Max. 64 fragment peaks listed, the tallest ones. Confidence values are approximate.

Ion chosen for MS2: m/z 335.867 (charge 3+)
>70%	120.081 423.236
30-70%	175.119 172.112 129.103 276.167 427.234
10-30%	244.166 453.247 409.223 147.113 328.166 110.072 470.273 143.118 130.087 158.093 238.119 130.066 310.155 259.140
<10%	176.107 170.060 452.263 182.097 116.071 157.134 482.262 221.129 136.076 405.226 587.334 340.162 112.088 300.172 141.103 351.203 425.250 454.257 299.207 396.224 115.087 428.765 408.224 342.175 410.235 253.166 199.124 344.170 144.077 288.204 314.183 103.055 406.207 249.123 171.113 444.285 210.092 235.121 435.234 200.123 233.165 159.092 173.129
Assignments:
| m/z | ion |
|---|---|
| 175.119 | y1 +R |
| 276.167 | y2 +T |
| 423.236 | y3 +F |
| 299.207 | b3 +KGL |
| 470.273 | b5 +NG |
| 158.093 | y1-NH3 |
| 259.140 | y2-NH3 |
| 405.226 | y3-H2O |
| 406.207 | y3-NH3 |
| 141.103 | b3-H2O++ |
| 396.224 | b4-NH3 |
| 452.263 | b5-H2O |
| 453.247 | b5-NH3 |
| 143.118 | int GL-CO |
| 171.113 | int GL |
| 221.129 | int FT-CO |
| 249.123 | int FT |
| 342.175 | int GLNG |
| 112.088 | imm R-NH3 |
| 120.081 | imm F |
Likeliest peptide: KGLNGLFTR, high
Calculated monoisotopic mass: 1004.5767 Da
Bonds covered: 5 of 8
Protein: sterol 22-desaturase (NCU05278, Q7S8K7)
Species: Neurospora crassa
Measured neutral mass: 1004.579 Da

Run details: Source species: Neurospora crassa. For digestion, trypsin was used. Which instrument? Q Exactive.